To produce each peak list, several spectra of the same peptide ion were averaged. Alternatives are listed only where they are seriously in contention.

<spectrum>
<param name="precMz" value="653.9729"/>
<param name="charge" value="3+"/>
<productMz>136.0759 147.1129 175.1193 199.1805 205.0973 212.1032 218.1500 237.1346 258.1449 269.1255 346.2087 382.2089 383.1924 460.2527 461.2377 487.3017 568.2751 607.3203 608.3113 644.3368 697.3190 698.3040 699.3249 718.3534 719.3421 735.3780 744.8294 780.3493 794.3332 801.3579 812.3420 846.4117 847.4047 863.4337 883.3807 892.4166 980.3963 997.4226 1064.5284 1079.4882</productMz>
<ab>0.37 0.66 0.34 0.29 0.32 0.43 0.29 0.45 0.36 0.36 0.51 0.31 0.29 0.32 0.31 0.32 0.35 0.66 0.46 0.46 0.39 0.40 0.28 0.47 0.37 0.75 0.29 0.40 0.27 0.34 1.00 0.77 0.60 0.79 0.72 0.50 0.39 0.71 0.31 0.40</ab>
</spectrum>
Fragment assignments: 147.1129 [y1], 346.2087 [y3], 460.2527 [y4], 607.3203 [y5], 735.3780 [y6], 863.4337 [y7], 212.1032 [b2], 269.1255 [b3], 382.2089 [b4], 568.2751 [b6], 697.3190 [b7], 812.3420 [b8], 883.3807 [b9], 258.1449 [y2-17], 718.3534 [y6-17], 794.3332 [b8-18], 980.3963 [b10-18], 383.1924 [internal PGID]
Putative peptide: NPGIDAEDAN(+0.98)VQQFNAQK [0.90]; else NPGIDAEDANVQQFN(+0.98)AQK [0.05]
The peaks do not settle the modification site.
Modifications: deamidation on N10
From protein: Acidic protein MsyB (msyB, P25738)
Protein positions: 22-39

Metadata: organism=Escherichia coli. The data were collected using HCD fragmentation.